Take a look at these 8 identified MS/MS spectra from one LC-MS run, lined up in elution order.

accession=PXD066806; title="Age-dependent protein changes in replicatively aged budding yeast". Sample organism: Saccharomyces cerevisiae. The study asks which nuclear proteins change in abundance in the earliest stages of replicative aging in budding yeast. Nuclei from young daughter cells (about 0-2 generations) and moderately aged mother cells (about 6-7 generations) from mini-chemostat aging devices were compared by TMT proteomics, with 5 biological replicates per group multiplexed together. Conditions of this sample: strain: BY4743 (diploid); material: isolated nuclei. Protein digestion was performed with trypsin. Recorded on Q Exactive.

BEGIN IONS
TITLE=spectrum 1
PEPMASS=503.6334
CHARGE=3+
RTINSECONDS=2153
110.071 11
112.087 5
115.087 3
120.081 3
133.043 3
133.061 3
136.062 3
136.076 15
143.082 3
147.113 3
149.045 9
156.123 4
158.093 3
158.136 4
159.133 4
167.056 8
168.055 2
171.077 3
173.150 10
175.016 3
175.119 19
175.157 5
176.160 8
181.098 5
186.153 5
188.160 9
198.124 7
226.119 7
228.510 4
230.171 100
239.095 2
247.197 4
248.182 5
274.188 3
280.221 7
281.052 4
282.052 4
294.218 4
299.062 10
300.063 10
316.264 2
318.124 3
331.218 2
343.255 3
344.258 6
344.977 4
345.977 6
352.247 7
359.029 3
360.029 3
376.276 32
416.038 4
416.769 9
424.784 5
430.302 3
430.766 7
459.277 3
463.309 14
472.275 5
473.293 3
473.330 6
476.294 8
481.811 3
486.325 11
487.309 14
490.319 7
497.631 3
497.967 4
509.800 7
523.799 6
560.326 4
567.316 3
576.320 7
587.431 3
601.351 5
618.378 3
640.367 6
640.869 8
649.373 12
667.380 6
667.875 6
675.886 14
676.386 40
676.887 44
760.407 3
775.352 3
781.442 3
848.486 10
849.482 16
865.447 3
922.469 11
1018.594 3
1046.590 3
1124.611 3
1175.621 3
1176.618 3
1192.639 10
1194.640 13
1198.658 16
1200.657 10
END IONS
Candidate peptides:
#1 [+229.1629]-K[+229.1629]GSEGESK[+229.1629] (fairly high)
Fragment ions:
  230.171 intact tag
  294.218 b1(2+)
  376.276 y1
  430.766 b4(2+)
  459.277 b5(2+)
  463.309 y2
  497.631 prec-H2O(3+)
  497.967 prec-H2O(3+) 13C
  523.799 b6(2+)
  567.316 b7(2+)
  587.431 b1
  649.373 y4
  760.407 y5-H2O
  865.447 y6
  922.469 y7
  1018.594 a6
  1046.590 b6

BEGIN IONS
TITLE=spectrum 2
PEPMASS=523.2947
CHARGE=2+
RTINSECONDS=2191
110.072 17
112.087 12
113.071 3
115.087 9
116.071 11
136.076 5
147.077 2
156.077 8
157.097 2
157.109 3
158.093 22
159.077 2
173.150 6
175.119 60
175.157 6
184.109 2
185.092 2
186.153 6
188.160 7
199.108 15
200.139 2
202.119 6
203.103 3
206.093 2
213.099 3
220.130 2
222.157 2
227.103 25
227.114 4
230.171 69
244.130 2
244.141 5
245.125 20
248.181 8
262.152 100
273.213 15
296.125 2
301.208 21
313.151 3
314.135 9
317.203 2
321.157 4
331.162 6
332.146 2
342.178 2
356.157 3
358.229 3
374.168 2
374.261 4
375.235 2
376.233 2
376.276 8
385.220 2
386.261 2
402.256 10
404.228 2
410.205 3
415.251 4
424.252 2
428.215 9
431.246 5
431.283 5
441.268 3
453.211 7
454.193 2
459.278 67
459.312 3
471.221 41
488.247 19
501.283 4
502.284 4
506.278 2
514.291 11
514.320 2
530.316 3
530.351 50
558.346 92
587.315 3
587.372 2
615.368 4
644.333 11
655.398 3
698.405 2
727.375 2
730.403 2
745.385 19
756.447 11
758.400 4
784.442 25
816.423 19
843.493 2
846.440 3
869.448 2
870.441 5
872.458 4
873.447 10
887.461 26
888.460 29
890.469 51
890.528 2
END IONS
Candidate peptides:
#1 [+229.1629]-ATGVPESR (high)
Fragment ions:
  112.087 R-NH3 immonium
  157.097 int(GV)
  157.109 y1-H2O
  158.093 y1-NH3
  159.077 int(TG)
  175.119 y1
  199.108 int(PE-CO)
  227.103 int(PE)
  230.171 intact tag
  244.141 y2-H2O
  245.125 y2-NH3
  262.152 y2
  273.213 a1
  296.125 int(PES-H2O)
  301.208 b1
  314.135 int(PES)
  374.168 y3-NH3
  374.261 a2
  402.256 b2
  431.283 a3
  441.268 b3-H2O
  459.278 b3
  471.221 y4-NH3
  488.247 y4
  514.291 prec-H2O(2+)
  530.351 a4
  558.346 b4
  587.315 y5
  644.333 y6
  655.398 b5
  727.375 y7-H2O
  745.385 y7
  756.447 a6
  784.442 b6

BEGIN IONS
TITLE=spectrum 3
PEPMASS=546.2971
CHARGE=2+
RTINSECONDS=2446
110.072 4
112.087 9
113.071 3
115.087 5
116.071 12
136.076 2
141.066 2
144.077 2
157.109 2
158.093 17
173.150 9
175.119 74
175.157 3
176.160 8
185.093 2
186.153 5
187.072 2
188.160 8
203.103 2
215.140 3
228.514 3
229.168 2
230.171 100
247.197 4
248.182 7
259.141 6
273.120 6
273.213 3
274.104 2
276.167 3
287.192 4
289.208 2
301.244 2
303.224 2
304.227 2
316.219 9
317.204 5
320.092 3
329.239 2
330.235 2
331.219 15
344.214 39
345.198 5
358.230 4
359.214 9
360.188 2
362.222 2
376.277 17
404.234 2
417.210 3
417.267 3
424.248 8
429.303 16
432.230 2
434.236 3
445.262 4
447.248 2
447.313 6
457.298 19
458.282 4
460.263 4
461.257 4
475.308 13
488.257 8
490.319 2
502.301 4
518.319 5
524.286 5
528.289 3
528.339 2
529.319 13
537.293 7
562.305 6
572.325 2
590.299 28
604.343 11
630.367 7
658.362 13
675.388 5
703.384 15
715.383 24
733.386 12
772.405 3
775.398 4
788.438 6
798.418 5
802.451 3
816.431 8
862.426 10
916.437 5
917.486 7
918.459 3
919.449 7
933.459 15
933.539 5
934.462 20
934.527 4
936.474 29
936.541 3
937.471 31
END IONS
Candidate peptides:
#1 [+229.1629]-SSGEIVDR (high)
Fragment ions:
  112.087 R-NH3 immonium
  157.109 y1-H2O
  158.093 y1-NH3
  175.119 y1
  230.171 intact tag
  273.120 y2-NH3
  274.104 int(SGE)
  289.208 a1
  317.204 b1
  404.234 b2
  461.257 b3
  502.301 y4
  537.293 prec-H2O(2+)
  562.305 a4
  590.299 b4
  675.388 a5
  703.384 b5
  775.398 y7
  802.451 b6
  917.486 b7

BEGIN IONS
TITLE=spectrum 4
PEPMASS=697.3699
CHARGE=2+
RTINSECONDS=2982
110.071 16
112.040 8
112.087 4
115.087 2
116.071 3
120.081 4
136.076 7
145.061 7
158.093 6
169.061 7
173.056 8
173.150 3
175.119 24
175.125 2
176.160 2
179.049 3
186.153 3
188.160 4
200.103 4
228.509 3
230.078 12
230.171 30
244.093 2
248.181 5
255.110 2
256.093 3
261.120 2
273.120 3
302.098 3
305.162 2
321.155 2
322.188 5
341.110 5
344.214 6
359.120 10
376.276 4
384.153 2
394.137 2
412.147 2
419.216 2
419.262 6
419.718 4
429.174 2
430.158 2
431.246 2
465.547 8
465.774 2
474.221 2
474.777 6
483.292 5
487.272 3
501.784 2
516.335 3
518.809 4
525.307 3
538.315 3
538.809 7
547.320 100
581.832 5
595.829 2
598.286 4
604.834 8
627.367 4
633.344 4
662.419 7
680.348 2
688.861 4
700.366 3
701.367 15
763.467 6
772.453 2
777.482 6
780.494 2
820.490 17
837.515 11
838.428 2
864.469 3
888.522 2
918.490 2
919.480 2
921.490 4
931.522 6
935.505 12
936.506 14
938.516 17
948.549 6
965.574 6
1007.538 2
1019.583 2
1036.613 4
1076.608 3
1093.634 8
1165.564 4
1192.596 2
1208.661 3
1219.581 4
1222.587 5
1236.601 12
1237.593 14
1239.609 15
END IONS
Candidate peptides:
#1 [+42.0106]-SGNGAQGTK[+229.1629]FR (high)
Fragment ions:
  112.087 R-NH3 immonium
  120.081 F immonium
  158.093 y1-NH3
  169.061 b2-H2O
  175.119 y1
  200.103 int(AQ)
  230.171 intact tag
  273.120 a3
  305.162 y2-NH3
  322.188 y2
  341.110 b4-NH3
  412.147 b5-NH3
  419.262 y5(2+)
  429.174 b5
  474.777 y6-NH3(2+)
  483.292 y6(2+)
  516.335 int(GTK[+229.1629])
  518.809 y7(2+)
  538.315 y8-H2O(2+)
  538.809 y8-NH3(2+)
  547.320 y8(2+)
  595.829 y9-NH3(2+)
  662.419 y3-NH3
  688.861 prec-NH3(2+)
  763.467 y4-NH3
  780.494 y4
  820.490 y5-NH3
  837.515 y5
  948.549 y6-NH3
  965.574 y6
  1019.583 y7-NH3
  1036.613 y7
  1076.608 y8-NH3
  1093.634 y8

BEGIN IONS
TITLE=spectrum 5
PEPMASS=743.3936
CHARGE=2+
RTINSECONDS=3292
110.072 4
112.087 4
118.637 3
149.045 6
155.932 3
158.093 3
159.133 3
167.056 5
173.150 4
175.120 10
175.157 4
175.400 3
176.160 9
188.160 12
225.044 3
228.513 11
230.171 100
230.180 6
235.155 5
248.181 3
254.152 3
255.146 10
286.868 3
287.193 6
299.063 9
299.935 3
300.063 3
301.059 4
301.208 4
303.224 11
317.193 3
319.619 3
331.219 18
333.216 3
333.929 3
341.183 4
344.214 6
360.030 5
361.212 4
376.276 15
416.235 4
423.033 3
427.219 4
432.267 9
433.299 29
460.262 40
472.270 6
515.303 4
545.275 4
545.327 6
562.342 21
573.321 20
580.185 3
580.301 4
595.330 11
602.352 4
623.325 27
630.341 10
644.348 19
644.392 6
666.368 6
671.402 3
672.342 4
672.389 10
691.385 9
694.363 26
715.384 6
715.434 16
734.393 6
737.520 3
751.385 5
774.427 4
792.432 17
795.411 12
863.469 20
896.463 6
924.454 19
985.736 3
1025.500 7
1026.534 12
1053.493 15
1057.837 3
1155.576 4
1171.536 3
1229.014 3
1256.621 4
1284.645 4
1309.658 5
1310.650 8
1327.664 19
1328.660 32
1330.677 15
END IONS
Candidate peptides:
#1 [+229.1629]-TEYATEEGK[+229.1629] (high)
Fragment ions:
  230.171 intact tag
  303.224 a1
  331.219 b1
  376.276 y1
  432.267 a2
  433.299 y2
  460.262 b2
  562.342 y3
  595.330 a3
  623.325 b3
  666.368 a4
  691.385 y4
  694.363 b4
  734.393 prec-H2O(2+)
  774.427 y5-H2O
  792.432 y5
  795.411 b5
  863.469 y6
  896.463 a6
  924.454 b6
  1025.500 a7
  1026.534 y7
  1053.493 b7
  1155.576 y8

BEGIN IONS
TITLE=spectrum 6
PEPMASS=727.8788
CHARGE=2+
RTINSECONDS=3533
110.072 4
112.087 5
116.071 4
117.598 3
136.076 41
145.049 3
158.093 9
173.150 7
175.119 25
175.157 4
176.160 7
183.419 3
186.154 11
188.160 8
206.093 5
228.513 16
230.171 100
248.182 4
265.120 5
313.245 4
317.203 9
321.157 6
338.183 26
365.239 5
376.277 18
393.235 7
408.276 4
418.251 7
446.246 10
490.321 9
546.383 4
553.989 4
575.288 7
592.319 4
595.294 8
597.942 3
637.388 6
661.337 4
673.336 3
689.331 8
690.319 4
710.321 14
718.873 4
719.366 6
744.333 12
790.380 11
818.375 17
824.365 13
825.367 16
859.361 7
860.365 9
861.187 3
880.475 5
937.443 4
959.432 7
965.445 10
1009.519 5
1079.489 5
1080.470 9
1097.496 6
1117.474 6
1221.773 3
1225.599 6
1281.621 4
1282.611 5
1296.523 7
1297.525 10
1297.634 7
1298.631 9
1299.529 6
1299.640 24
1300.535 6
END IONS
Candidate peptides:
#1 [+229.1629]-SEENEFNK[+229.1629] (high)
Fragment ions:
  230.171 intact tag
  317.203 b1
  376.277 y1
  418.251 a2
  446.246 b2
  490.321 y2
  575.288 b3
  637.388 y3
  661.337 a4
  689.331 b4
  718.873 prec-H2O(2+)
  719.366 prec-NH3(2+)
  790.380 a5
  818.375 b5
  880.475 y5
  937.443 a6
  965.445 b6
  1009.519 y6
  1079.489 b7

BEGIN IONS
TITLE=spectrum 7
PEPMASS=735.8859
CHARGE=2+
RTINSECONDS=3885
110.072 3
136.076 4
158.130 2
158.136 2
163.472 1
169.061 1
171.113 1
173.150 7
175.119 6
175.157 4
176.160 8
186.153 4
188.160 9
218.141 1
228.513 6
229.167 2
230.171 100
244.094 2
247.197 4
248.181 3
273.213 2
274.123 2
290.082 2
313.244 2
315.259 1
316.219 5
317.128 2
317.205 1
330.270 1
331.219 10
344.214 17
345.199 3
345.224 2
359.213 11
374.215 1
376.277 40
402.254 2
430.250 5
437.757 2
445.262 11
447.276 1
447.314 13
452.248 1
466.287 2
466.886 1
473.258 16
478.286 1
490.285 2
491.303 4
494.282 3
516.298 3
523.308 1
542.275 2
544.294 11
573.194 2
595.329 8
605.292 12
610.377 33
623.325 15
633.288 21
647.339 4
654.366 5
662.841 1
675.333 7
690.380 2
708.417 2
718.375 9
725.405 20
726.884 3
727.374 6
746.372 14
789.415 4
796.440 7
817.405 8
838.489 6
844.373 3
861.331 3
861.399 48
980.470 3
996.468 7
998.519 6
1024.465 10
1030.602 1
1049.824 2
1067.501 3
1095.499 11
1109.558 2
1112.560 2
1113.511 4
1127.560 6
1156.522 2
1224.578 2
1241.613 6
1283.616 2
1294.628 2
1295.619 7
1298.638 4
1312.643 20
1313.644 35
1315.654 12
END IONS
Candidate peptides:
#1 [+229.1629]-EANMAAYDK[+229.1629] (high)
Fragment ions:
  136.076 Y immonium
  230.171 intact tag
  274.123 int(MAA)
  317.128 int(ANM)
  331.219 a1
  359.213 b1
  376.277 y1
  402.254 a2
  430.250 b2
  491.303 y2
  516.298 a3
  544.294 b3
  647.339 a4
  654.366 y3
  675.333 b4
  718.375 a5
  725.405 y4
  726.884 prec-H2O(2+)
  727.374 prec-NH3(2+)
  746.372 b5
  789.415 a6
  796.440 y5
  817.405 b6
  980.470 b7
  1067.501 a8
  1095.499 b8
  1112.560 y8

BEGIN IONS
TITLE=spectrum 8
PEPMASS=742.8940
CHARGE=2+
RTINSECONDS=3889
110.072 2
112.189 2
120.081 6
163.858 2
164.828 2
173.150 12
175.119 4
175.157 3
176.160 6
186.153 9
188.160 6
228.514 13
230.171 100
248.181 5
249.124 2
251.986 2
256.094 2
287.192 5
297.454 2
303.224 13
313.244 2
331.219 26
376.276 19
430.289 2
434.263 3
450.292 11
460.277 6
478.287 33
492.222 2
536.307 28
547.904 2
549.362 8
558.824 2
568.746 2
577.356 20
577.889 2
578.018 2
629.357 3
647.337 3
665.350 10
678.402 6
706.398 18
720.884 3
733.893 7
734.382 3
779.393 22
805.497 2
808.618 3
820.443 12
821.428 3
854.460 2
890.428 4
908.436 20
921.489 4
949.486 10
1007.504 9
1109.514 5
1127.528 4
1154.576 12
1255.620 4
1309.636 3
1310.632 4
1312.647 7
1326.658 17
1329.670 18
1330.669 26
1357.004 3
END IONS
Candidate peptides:
#1 [+229.1629]-TFVENEC[+57.0215]K[+229.1629] (high)
Fragment ions:
  120.081 F immonium
  230.171 intact tag
  303.224 a1
  331.219 b1
  376.276 y1
  450.292 a2
  460.277 b2-H2O
  478.287 b2
  536.307 y2
  549.362 a3
  577.356 b3
  647.337 y3-H2O
  665.350 y3
  678.402 a4
  706.398 b4
  733.893 prec-H2O(2+)
  734.382 prec-NH3(2+)
  779.393 y4
  820.443 b5
  890.428 y5-H2O
  908.436 y5
  921.489 a6
  949.486 b6
  1007.504 y6
  1109.514 b7
  1154.576 y7